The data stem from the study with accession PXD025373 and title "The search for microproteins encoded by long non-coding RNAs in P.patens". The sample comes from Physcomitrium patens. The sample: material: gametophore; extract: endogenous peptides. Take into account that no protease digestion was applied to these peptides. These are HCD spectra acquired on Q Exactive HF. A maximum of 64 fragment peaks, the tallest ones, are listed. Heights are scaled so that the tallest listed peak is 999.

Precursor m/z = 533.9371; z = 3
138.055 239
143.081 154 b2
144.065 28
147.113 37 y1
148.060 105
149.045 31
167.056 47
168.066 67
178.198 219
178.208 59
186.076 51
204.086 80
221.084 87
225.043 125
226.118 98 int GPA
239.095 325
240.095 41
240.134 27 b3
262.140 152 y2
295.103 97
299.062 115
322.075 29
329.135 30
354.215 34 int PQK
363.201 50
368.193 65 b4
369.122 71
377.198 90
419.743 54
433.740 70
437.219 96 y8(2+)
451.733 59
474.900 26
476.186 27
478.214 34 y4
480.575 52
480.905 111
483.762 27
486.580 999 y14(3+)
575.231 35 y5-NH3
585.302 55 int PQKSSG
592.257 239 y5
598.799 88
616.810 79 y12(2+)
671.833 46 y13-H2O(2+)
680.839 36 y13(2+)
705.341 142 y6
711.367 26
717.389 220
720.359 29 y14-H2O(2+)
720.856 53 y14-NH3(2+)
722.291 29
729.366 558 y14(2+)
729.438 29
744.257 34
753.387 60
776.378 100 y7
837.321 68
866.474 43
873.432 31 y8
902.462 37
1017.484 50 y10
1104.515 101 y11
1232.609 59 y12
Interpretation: AAPQKSSGPAINTDDK (99%)
Formula: C66H110N20O26
Calculated mass: 1598.7900 Da
Precursor mass error: -0.3 ppm
Bonds covered: 12 of 15
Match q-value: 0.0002
Protein's organism: Physcomitrium patens